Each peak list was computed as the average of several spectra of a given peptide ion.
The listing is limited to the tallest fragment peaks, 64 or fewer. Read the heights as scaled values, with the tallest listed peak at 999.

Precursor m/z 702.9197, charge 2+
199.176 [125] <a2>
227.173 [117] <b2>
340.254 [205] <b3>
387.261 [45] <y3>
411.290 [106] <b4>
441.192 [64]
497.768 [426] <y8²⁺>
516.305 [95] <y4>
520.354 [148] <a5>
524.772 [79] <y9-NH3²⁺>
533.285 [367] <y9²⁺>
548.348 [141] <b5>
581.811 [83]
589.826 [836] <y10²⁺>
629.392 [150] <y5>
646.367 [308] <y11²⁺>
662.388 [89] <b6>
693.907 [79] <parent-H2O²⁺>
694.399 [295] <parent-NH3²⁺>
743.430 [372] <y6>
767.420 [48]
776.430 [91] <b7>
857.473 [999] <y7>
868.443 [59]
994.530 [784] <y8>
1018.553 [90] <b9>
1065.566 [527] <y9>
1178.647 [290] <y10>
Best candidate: LILAHNNLEVLR
Confidence: secure
Mods: none; Elemental formula: C63H109N19O17; Bond coverage: 9 of 11; Order not shown by the fragments: V10-R12

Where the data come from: Sample species: Zea mays. Dissociation method: CID.